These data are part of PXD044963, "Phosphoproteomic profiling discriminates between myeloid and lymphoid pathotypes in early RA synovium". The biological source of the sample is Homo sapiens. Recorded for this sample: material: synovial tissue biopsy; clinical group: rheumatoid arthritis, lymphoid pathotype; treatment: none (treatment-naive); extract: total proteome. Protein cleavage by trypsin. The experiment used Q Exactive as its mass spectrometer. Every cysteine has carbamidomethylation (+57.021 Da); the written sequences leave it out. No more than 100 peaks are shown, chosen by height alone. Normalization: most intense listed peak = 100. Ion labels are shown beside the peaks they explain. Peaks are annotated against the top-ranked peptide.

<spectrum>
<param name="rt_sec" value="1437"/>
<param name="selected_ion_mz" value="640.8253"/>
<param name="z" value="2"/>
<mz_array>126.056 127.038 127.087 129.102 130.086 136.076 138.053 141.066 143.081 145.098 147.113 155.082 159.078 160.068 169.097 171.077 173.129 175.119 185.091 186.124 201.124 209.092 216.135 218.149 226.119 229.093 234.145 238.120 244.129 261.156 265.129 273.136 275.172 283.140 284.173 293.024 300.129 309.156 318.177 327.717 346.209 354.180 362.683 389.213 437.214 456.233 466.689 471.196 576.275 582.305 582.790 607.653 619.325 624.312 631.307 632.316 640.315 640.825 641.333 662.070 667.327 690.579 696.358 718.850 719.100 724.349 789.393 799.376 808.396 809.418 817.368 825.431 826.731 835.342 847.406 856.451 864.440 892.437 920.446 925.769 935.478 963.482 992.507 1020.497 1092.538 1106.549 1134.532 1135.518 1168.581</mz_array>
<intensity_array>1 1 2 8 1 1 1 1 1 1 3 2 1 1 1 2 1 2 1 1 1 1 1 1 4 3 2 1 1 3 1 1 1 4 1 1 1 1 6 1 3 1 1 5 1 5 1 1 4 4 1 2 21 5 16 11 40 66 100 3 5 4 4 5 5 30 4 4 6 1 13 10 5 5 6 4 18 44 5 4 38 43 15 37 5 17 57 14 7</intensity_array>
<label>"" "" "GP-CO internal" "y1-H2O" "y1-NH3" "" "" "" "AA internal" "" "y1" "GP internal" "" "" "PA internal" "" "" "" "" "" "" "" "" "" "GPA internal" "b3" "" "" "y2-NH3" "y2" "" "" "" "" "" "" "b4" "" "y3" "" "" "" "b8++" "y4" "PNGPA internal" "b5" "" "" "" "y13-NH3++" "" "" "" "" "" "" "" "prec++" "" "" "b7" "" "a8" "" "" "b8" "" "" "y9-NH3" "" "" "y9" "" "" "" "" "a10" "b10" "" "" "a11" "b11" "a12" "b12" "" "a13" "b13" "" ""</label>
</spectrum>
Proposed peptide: [Carbamyl]-GGAARPNGPAAGNK
Probability: 80%
Precursor neutral mass: 1279.636 Da